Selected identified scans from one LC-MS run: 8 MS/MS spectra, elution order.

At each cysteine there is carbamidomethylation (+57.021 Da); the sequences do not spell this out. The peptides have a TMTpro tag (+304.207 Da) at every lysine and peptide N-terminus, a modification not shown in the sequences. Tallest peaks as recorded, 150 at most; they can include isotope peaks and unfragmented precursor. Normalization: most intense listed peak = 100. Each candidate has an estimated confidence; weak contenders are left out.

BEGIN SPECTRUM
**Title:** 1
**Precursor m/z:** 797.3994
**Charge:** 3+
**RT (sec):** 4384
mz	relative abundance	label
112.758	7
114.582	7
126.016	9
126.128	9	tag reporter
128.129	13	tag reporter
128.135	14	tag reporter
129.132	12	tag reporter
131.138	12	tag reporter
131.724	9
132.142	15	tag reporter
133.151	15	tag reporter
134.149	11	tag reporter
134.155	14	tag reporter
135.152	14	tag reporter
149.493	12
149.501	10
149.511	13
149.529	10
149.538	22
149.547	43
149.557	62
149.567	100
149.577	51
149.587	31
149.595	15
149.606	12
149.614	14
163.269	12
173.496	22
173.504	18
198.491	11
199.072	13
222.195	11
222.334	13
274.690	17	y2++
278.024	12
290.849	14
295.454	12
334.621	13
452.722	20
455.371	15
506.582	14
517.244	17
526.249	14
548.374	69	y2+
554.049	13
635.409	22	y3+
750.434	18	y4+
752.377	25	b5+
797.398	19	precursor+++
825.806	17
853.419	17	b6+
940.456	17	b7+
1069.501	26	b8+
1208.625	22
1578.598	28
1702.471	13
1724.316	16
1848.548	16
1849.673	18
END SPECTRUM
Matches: {"SASSDTSEELNSQDSPK": "90%"}
Formula: C85[13C]14H162N22[15N]4O41
Species: Mus musculus
Observed mass: 2389.176 Da

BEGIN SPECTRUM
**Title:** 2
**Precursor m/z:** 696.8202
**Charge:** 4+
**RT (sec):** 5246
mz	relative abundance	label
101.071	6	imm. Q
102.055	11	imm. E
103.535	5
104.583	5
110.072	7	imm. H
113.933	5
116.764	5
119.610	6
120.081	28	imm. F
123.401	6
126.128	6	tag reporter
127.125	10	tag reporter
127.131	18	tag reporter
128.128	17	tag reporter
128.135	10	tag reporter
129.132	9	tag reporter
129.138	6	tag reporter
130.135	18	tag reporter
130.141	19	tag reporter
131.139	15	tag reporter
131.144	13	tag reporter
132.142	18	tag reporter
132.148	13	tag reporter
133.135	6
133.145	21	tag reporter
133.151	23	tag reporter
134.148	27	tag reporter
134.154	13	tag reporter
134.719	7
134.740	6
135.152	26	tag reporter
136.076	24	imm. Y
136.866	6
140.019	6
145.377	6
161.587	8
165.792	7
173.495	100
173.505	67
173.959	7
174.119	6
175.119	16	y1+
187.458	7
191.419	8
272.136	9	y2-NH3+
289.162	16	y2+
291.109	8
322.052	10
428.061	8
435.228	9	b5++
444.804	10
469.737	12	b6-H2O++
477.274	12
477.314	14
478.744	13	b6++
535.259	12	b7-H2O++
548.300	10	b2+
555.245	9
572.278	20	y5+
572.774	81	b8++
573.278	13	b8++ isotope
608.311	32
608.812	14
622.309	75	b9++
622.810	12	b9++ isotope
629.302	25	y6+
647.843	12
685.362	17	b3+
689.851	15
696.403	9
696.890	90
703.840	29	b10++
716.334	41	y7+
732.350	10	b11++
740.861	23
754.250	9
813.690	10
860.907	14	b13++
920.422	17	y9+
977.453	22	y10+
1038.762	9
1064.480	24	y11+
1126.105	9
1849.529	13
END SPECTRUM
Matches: {"QDHPSSMGVYGQESGGFSGPGENR": "99%"}
Formula: C110[13C]7H175N33[15N]2O42S
Species: Mus musculus
Observed mass: 2783.252 Da

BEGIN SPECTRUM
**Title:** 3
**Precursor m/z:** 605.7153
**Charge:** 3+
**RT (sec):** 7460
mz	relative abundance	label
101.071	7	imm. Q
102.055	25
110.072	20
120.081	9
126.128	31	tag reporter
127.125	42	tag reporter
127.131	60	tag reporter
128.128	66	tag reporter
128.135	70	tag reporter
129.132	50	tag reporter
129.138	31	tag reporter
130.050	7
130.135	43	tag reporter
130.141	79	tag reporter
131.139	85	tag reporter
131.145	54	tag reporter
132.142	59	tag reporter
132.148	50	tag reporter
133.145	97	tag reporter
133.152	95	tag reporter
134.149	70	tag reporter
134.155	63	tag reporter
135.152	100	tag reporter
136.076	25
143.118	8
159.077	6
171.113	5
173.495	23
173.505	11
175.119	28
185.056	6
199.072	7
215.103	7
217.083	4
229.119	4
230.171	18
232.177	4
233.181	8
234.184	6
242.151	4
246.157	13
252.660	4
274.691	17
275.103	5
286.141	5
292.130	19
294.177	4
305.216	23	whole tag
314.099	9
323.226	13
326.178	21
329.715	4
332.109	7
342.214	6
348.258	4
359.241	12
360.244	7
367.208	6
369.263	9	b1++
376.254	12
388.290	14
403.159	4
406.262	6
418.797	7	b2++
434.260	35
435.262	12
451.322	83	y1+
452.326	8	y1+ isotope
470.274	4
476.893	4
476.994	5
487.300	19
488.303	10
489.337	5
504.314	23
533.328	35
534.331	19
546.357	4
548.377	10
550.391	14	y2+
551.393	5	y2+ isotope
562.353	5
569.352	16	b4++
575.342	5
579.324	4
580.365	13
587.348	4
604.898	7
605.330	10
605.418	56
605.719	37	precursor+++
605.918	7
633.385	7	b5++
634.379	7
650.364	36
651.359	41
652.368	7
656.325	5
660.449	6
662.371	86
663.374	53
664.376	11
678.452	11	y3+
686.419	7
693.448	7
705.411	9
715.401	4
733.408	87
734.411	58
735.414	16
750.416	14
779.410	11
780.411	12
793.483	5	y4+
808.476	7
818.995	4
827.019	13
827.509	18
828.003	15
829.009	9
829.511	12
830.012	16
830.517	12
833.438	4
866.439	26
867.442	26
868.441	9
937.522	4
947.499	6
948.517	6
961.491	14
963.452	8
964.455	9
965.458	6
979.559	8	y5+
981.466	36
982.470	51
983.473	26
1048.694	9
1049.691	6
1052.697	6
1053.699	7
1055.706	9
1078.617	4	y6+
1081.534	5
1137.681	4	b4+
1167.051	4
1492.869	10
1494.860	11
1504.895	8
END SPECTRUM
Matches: {"KVWDQVK": "90%"}
Formula: C66[13C]21H142N14[15N]6O20
Species: Mus musculus
Observed mass: 1814.124 Da

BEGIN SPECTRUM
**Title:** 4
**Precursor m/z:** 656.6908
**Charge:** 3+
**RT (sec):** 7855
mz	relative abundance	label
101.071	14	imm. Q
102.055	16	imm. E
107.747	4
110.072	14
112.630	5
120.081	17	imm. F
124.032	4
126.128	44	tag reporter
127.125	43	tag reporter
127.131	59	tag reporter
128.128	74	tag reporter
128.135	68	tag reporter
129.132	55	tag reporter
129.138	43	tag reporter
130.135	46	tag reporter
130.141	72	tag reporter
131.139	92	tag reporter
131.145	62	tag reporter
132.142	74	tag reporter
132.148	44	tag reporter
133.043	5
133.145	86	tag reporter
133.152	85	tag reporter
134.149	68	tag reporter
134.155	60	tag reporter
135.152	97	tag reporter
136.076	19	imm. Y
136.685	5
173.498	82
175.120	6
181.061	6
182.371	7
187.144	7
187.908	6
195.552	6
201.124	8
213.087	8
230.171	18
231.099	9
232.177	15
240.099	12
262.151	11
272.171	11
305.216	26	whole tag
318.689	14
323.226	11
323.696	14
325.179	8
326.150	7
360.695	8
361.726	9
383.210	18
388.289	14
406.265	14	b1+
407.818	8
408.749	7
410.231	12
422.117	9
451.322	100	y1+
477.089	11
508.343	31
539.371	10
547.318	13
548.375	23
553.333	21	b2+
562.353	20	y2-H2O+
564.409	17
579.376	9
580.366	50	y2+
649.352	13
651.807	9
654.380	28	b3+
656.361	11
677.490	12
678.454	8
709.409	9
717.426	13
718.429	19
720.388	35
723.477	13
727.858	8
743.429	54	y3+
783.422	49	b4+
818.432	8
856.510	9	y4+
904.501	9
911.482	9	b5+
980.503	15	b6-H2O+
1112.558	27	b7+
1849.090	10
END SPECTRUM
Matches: {"TFTEQSNIYEK": "99%"}
Formula: C76[13C]14H140N16[15N]4O28
Species: Mus musculus
Observed mass: 1967.051 Da

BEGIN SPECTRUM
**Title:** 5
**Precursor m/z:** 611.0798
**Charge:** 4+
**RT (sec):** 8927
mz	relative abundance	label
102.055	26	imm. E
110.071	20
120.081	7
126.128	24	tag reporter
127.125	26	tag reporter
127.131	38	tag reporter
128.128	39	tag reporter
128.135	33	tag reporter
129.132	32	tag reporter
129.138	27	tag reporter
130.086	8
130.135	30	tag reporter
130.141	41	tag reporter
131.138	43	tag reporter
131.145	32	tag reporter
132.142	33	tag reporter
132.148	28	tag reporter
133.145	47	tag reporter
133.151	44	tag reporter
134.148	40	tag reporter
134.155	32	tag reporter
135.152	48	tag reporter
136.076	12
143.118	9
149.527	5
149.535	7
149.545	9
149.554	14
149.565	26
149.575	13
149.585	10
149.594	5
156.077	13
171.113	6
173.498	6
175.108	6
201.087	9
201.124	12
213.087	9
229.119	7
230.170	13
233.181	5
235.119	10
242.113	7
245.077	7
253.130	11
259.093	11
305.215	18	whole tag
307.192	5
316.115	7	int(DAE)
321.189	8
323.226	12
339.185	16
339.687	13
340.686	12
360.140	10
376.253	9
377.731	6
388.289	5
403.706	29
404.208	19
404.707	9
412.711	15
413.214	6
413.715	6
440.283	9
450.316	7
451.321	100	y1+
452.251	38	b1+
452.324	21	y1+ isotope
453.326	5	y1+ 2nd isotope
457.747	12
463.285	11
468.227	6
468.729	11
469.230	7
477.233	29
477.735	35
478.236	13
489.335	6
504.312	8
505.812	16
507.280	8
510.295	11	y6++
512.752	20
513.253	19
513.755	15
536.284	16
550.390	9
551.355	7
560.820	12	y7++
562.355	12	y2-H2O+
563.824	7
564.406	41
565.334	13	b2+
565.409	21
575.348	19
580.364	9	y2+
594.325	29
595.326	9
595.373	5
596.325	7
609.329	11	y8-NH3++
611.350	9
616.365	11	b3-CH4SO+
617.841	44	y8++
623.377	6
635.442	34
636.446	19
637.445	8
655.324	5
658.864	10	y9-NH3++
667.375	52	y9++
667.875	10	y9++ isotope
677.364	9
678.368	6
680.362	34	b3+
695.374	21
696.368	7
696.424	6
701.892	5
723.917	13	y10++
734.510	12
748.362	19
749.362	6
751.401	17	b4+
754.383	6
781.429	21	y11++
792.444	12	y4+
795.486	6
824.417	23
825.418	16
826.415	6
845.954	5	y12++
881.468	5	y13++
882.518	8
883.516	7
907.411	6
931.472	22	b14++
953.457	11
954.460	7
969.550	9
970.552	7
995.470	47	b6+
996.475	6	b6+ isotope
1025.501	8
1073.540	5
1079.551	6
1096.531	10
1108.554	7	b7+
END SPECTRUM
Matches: {"M[Oxidation]LDAEDIVNTARPDEK": "99%"}
Formula: C91[13C]14H175N23[15N]4O36S
Species: Mus musculus
Observed mass: 2440.290 Da

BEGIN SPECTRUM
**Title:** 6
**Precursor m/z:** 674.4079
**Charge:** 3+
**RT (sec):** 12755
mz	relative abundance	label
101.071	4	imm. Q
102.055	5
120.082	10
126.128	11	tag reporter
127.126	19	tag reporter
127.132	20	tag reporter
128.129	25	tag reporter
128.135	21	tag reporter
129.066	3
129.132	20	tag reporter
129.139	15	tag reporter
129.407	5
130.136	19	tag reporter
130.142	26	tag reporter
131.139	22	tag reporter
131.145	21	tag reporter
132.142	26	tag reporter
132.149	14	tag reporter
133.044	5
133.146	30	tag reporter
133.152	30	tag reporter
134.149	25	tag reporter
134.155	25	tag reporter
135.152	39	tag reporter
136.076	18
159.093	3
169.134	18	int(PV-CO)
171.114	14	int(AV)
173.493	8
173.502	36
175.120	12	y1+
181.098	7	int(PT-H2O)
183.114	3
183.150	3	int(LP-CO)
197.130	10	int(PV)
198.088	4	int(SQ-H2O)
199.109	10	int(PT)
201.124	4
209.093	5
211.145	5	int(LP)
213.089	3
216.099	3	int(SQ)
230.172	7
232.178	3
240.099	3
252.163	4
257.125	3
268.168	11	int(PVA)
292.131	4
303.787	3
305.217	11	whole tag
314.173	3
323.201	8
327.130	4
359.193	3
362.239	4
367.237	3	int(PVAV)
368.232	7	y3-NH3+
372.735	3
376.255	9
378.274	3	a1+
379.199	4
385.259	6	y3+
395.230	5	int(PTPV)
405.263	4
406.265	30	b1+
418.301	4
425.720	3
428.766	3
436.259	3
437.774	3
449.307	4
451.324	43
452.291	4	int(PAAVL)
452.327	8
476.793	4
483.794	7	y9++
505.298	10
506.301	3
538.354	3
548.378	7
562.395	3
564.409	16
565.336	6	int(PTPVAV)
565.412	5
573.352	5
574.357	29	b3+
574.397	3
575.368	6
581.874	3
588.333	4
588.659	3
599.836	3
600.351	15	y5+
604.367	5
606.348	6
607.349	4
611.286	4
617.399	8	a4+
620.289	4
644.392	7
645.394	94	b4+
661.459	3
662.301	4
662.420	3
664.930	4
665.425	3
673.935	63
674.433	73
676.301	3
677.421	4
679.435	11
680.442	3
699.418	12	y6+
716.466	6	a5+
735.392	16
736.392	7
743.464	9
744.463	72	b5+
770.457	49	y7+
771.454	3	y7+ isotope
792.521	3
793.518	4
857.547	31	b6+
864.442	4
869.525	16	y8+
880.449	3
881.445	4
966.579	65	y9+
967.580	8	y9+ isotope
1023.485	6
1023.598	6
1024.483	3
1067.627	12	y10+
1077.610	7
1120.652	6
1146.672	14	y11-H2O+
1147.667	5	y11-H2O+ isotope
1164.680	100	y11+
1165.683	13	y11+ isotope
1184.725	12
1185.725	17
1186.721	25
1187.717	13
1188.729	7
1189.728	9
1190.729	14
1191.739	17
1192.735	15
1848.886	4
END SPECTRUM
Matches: {"TPAAVLPTPVAVSQPIR": "99%"}
Formula: C86[13C]7H158N22[15N]2O25
Species: Mus musculus
Observed mass: 2020.202 Da

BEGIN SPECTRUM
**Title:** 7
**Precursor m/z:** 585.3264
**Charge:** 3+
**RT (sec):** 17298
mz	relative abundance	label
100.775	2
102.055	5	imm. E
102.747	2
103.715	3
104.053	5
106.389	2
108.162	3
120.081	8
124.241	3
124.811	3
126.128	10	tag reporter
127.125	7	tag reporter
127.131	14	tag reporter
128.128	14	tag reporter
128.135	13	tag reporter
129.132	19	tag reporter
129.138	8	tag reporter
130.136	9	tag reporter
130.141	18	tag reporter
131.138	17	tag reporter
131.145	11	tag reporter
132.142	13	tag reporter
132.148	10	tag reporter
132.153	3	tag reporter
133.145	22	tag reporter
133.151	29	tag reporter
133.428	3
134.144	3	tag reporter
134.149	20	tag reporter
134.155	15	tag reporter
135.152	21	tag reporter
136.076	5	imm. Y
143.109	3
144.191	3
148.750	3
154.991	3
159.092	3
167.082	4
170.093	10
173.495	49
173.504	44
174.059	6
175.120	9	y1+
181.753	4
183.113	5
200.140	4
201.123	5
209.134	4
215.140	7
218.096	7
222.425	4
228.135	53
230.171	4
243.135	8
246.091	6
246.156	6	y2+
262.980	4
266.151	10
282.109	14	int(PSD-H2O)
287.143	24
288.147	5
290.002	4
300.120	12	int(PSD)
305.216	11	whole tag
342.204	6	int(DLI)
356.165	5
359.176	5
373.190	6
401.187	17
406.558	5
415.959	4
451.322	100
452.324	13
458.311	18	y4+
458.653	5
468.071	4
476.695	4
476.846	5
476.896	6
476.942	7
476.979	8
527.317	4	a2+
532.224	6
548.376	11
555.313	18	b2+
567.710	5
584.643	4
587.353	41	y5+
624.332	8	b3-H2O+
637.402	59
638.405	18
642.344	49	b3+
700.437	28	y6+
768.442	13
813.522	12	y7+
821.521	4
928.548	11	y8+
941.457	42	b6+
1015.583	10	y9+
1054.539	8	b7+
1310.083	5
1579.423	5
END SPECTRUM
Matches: {"SYSPSDLIELVAR": "99%"}
Formula: C72[13C]7H129N17[15N]2O25
Species: Mus musculus
Observed mass: 1752.957 Da

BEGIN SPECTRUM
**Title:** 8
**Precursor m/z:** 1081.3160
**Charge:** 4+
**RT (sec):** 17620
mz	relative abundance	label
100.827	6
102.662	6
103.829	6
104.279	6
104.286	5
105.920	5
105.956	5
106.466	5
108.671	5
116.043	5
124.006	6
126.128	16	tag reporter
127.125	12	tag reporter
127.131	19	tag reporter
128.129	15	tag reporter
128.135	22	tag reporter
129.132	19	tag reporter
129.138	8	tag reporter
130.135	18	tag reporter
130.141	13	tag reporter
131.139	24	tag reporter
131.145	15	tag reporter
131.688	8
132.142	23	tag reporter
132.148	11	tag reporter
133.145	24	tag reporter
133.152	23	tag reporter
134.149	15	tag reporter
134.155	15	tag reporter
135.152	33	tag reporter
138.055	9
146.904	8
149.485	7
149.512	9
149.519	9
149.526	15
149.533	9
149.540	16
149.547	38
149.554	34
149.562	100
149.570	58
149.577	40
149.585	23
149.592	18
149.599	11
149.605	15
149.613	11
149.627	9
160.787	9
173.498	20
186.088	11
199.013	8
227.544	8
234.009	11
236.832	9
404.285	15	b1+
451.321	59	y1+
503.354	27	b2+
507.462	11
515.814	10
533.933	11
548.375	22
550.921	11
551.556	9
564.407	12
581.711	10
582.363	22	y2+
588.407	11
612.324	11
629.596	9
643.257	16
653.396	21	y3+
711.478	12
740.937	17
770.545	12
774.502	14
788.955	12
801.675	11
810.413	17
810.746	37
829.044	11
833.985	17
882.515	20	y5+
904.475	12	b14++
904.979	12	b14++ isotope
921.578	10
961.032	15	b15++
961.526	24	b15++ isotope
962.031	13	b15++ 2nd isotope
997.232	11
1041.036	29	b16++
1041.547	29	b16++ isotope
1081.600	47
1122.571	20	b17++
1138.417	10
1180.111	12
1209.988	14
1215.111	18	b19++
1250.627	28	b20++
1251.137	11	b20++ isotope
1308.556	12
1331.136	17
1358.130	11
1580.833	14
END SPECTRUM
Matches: {"VVPENLGLQEGTHELCYNAACALIGQGQLTQAMK": "90%"}
Formula: C174[13C]14H307N47[15N]4O58S3
Species: Mus musculus
Observed mass: 4321.235 Da

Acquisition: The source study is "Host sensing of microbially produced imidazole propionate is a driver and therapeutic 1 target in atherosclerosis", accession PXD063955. The biological source of the sample is Mus musculus. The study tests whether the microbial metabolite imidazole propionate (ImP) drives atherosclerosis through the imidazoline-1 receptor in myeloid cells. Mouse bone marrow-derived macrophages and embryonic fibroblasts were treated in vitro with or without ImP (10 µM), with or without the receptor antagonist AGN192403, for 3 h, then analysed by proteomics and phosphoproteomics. Digestion enzyme: trypsin. Setup: Orbitrap Fusion, HCD.